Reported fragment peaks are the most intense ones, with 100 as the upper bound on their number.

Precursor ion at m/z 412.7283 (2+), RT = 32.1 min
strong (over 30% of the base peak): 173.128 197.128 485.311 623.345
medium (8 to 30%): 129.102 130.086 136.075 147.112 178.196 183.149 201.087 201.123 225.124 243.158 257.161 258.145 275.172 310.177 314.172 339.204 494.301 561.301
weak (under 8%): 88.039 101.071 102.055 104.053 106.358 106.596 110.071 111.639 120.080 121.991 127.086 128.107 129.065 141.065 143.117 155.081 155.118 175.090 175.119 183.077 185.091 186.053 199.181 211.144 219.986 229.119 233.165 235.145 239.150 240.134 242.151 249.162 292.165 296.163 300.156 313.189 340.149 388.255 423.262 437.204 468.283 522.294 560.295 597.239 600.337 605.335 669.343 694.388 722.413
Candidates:
  [Glu->pyro-Glu]-ELDPIQK 0.75
  something unlisted 0.25
Observed mass: 823.442 Da
Peak annotations:
197.13,a2+
485.31,y4+
147.11,y1+
129.10,y1-H2O+
258.15,y2-NH3+
225.12,b2+
243.16,y4++
275.17,y2+
130.09,y1-NH3+
257.16,y2-H2O+
339.20,PIQ internal
468.28,y4-NH3+
388.26,y3+
88.04,immonium D
101.07,immonium Q
437.20,b4+
600.34,y5+
340.15,b3+
102.06,immonium E

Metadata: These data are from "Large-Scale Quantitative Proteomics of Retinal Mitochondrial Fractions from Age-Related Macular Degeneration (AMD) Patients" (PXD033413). Taxonomy: Homo sapiens. Recorded for this sample: material: retinal pigment epithelium, organelle-enriched fraction; clinical group: no AMD (Minnesota Grading System stage 1). The protease used was trypsin. The measurements were made on Orbitrap Fusion Lumos.